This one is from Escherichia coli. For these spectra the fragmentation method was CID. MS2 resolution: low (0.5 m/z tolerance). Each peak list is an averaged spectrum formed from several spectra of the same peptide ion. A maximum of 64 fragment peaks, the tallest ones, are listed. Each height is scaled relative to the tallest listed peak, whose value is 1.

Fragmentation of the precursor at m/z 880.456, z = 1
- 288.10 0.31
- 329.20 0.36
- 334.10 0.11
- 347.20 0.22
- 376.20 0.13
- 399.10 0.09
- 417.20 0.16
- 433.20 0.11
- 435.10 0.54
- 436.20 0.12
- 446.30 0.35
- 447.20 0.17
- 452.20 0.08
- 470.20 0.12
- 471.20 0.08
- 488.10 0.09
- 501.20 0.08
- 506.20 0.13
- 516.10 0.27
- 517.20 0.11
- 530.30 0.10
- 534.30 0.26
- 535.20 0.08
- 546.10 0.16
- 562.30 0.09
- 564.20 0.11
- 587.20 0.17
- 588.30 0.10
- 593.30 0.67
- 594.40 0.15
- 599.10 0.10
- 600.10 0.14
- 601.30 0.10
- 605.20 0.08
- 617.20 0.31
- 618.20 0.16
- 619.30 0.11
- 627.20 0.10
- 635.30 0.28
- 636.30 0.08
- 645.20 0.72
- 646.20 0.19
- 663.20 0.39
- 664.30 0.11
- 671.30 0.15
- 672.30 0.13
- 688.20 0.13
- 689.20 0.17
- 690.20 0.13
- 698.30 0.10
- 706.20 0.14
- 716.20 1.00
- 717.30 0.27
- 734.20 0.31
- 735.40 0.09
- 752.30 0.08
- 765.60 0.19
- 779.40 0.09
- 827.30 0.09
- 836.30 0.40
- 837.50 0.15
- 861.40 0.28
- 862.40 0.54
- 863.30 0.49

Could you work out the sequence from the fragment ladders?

Charge 1+ and m/z 880.456 put the neutral mass of the precursor at 879.449 Da.

y ions, from the C-terminus, starting at water plus a proton (19.018):
y? 347.20: +328.18 = an unassigned stretch
y? 446.30: +99.10 = V
y? 593.30: +147.00 = F
y? 779.40: +186.10 = W
Interval from the last y ion to the full peptide (MH+): 101.06 = T

We read the b series from the N-terminus, starting from a proton (1.007):
b2 288.10: +287.09 = a mass that would fit M + R, or T + W
b3 435.10: +147.00 = F
b4 534.30: +99.20 = V
b5 663.20: +128.90 = E
b6 734.20: +71.00 = A
From the last b ion to the whole peptide (MH+ - H2O): 128.25 = K/Q

It matches TWFVEAK, which is 879.449 Da by calculation. The masses do not tell K from Q, so that choice is not read from the ladders.

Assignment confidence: 99%
Ion assignments:
- 288.10: b2
- 347.20: y3
- 435.10: b3
- 436.20: b3 iso1
- 446.30: y4
- 506.20: a4
- 534.30: b4
- 535.20: b4 iso1
- 593.30: y5
- 594.40: y5 iso1
- 635.30: a5
- 645.20: b5-18
- 646.20: b5-18 iso1
- 663.20: b5
- 664.30: b5 iso1
- 716.20: b6-18
- 717.30: b6-18 iso1
- 734.20: b6
- 779.40: y6
- 862.40: p-18